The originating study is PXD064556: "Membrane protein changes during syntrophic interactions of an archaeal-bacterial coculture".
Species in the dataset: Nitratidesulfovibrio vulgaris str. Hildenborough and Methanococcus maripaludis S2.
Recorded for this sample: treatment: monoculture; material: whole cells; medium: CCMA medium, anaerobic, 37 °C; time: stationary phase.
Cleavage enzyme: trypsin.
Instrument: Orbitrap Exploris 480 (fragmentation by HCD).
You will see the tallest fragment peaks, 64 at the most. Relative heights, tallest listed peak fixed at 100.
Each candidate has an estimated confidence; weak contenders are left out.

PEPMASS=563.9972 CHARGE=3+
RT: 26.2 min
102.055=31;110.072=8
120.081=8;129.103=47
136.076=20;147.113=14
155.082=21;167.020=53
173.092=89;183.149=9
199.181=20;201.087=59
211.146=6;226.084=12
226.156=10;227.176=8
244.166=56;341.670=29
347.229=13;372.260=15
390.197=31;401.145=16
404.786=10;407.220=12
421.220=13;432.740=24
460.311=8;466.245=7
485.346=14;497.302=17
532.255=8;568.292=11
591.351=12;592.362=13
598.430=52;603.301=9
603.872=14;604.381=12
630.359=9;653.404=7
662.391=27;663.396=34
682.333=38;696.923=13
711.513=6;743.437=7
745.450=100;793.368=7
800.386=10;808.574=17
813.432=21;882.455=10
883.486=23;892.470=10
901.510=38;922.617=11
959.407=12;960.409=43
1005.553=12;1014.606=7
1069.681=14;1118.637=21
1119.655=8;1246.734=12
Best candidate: AEPSVHFNPILLKPK
P(correct): 0.99
PTMs: none
Chemical formula: C80H128N20O20
Calculated mass: 1688.9614 Da
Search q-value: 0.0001
Taxon: Methanococcus maripaludis
Precursor neutral mass: 1688.970 Da
Peak identities:
102.055=31 = E immonium;110.072=8 = H immonium
120.081=8 = F immonium;129.103=47 = y1-H2O
136.076=20 = ?;147.113=14 = y1
155.082=21 = ?;167.020=53 = ?
173.092=89 = a2;183.149=9 = ?
199.181=20 = ?;201.087=59 = b2
211.146=6 = ?;226.084=12 = ?
226.156=10 = y2-H2O;227.176=8 = ?
244.166=56 = y2;341.670=29 = ?
347.229=13 = ?;372.260=15 = y3
390.197=31 = ?;401.145=16 = ?
404.786=10 = y7 2+;407.220=12 = ?
421.220=13 = PSVH internal;432.740=24 = ?
460.311=8 = ?;466.245=7 = ?
485.346=14 = y4;497.302=17 = y13 3+
532.255=8 = ?;568.292=11 = PSVHF internal
591.351=12 = ?;592.362=13 = ?
598.430=52 = y5;603.301=9 = ?
603.872=14 = y10 2+;604.381=12 = ?
630.359=9 = ?;653.404=7 = y11 2+
662.391=27 = ?;663.396=34 = ?
682.333=38 = PSVHFN internal;696.923=13 = y12 2+
711.513=6 = y6;743.437=7 = ?
745.450=100 = y13 2+;793.368=7 = ?
800.386=10 = ?;808.574=17 = y7
813.432=21 = ?;882.455=10 = ?
883.486=23 = ?;892.470=10 = ?
901.510=38 = ?;922.617=11 = y8
959.407=12 = ?;960.409=43 = ?
1005.553=12 = ?;1014.606=7 = ?
1069.681=14 = y9;1118.637=21 = ?
1119.655=8 = ?;1246.734=12 = ?
Likely interfering peptide: ENGYAMISIK/2 at m/z 563.29, with y3 347.229, y4 460.311, y5 591.351, y6 662.391